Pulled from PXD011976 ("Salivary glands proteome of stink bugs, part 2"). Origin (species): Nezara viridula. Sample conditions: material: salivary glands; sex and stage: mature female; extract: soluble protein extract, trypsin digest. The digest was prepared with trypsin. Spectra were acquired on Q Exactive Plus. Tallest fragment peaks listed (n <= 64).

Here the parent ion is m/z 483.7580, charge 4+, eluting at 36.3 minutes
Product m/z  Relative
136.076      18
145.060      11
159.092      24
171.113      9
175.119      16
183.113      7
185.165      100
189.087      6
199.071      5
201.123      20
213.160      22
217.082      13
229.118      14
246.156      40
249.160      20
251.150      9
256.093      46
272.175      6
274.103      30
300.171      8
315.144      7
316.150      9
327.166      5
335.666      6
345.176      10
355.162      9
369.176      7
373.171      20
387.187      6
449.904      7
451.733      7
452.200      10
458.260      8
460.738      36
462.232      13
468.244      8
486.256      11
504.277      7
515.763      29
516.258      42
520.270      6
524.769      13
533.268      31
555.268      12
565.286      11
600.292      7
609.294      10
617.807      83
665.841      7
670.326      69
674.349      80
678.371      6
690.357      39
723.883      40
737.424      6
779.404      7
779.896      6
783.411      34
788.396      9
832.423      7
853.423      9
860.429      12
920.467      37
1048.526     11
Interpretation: VLGSEVLWQHLHASEAR (confidence 0.99)
Modified residues: none
Chemical formula: C86H134N26O25
Error: +0.8 ppm
Matched intensity: 85%
Bonds covered: 14 of 16
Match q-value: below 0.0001
Precursor neutral mass: 1931.003 Da
Order not shown by the fragments: V1-L2, G3-S4
Explained peaks:
mz,ion
145.060,int GS
159.092,immonium W
171.113,int LG
175.119,y1
185.165,a2
189.087,int SE-CO
199.071,int SE-H2O
201.123,int EV-CO
213.160,b2
217.082,int SE
229.118,int EV
246.156,y2
251.150,int HL
256.093,int GSE-H2O
272.175,int LW-CO
274.103,int GSE
300.171,int LW
315.144,int WQ
316.150,int SEV
335.666,y6++
373.171,int GSEV
387.187,int LGSE
449.904,y11+++
451.733,y8-H2O++
458.260,a5
460.738,y8++
462.232,y4
468.244,b5-H2O
486.256,b5
515.763,y9-H2O++
516.258,y9-NH3++
524.769,y9++
533.268,y5
565.286,int LWQH
609.294,y10-NH3++
617.807,y10++
665.841,y11-NH3++
670.326,y6
674.349,y11++
723.883,y12++
779.404,b14++
779.896,y13-NH3++
783.411,y7
788.396,y13++
860.429,y15++
920.467,y8
1048.526,y9